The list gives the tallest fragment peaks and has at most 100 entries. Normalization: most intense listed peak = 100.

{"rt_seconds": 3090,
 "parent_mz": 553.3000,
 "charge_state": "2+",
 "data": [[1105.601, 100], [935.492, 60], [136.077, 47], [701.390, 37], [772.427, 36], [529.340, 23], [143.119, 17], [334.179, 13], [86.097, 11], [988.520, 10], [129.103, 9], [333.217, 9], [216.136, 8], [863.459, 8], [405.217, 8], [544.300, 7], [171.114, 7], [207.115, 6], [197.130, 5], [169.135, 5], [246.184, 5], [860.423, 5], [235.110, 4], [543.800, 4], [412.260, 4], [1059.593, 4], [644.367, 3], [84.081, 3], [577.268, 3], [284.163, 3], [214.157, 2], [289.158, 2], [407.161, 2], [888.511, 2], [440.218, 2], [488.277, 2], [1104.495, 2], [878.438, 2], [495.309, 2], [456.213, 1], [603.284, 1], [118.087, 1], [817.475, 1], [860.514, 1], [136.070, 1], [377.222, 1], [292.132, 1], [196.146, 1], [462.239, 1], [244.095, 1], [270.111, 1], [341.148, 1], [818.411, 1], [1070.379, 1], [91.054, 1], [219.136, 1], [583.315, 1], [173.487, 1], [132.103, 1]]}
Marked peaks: 84.081 K-NH3 immonium | 86.097 L/I immonium | 118.087 y1 | 136.077 Y immonium | 143.119 a2 | 169.135 internal PV-CO | 171.114 b2 | 197.130 internal PV | 207.115 internal YA-CO | 216.136 internal SK | 235.110 internal YA | 244.095 internal AGD | 246.184 y2 | 270.111 internal GDP | 284.163 internal PVS | 292.132 internal YAG | 333.217 y3 | 334.179 b3 | 341.148 internal AGDP | 377.222 a4 | 405.217 b4 | 407.161 internal YAGD | 412.260 internal PVSK | 462.239 b5 | 529.340 y5 | 544.300 parent-H2O^2 | 577.268 b6 | 644.367 y6 | 701.390 y7 | 772.427 y8 | 860.423 b9 | 935.492 y9 | 988.520 b10 | 1105.601 parent
Top candidate: GLYAGDPVSKV
P(correct): 99%
Other candidates: nothing close
Elemental formula: C50H80N12O16
Mass error: +3.5 ppm
Intensity explained: 89%
Backbone bonds with an ion: 8 of 10
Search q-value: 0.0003
From protein: RNA pseudouridylate synthase domain-containing protein 1 (RPUSD1, Q9UJJ7)
Residues: 154-164
Taxon: Homo sapiens
Precursor neutral mass: 1104.585 Da
Stretches of unproven order: G1-L2, P7-V8

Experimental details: In terms of species, the sample is from Homo sapiens. Conditions of this sample: run type: fraction series; strain: SK-N-MC expressing HLA-A*02:01; material: cells; health: Ewing sarcoma; treatment: untreated; extract: HLA class I peptides (bb7.2 immunoprecipitation); fraction: 7. Data were acquired on peptides that had not been treated with a protease. The mass spectrometer used for acquisition was Orbitrap Fusion.